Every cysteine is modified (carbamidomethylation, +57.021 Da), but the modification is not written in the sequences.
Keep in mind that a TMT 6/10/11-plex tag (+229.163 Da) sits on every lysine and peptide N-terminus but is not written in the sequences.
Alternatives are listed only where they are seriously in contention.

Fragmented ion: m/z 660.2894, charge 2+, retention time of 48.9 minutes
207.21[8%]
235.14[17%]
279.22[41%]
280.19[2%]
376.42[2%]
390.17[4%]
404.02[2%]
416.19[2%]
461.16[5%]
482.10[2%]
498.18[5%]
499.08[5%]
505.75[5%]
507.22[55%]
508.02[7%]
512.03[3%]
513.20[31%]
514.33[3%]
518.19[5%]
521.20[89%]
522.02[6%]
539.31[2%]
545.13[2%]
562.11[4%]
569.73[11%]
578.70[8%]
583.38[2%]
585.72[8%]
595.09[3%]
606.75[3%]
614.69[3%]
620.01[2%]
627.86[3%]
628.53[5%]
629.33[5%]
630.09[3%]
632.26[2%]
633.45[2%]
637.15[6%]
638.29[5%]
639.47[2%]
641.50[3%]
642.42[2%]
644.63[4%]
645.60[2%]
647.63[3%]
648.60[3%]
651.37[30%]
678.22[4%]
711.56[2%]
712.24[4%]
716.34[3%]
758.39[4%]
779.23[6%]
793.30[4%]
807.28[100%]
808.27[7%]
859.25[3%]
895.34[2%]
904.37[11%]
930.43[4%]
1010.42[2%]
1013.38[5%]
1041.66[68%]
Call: CAGCEPHPY
ID confidence: high
Calculated mass: 1318.5637 Da
Precursor mass error: +0.4 ppm
Share of listed intensity explained: 54%
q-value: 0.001
Protein match: Uncharacterized protein (PAPYR_8580, A0ABQ8UAE2)
Position in protein: 489-497
Protein's organism: Paratrimastix pyriformis
Fragment assignments:
y2: 279.22
b1: 390.17
y3: 416.19
b2: 461.16
y4: 513.20
y4 M+1: 514.33
b3: 518.19
b7++: 521.20
b8++: 569.73
parent-H2O++: 651.37
b4: 678.22
b5: 807.28
b5 M+1: 808.27
y7: 859.25
b6: 904.37
y8: 930.43
a7: 1013.38

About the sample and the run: The sample was taken from Paratrimastix pyriformis. The sample: material: cells; tmt channels: differential centrifugation subcellular fractions (LOPIT). Proteolytic enzyme: trypsin. Fragmentation by CID; spectra measured on Orbitrap Fusion. MS2 resolution: low (0.5 m/z tolerance).